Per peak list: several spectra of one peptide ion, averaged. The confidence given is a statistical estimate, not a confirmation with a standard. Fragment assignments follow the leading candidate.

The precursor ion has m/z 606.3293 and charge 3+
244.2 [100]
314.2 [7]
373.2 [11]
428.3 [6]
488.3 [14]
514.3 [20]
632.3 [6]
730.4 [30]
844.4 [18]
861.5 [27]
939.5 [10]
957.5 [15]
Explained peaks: y_2 +PK = 244.2, y_4 +ML = 488.3, b_8 = 844.4, b_9 +L = 957.5, b_9-H2O = 939.5
Likeliest peptide: AQLPTTMTLMALGMLPK, 90%
PTMs: none
Molecular formula: C80H141N19O22S3
Calculated monoisotopic mass: 1815.9661 Da
Intensity explained: 59%
Backbone bonds with an ion: 4 of 16
Order not fixed by the main ion series: A1-T8, M10-G13, M14-L15, P16-K17

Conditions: The biological source of the sample is Escherichia coli. The data were collected using HCD fragmentation. Fragments were measured at unit resolution, so match them within 0.5 m/z.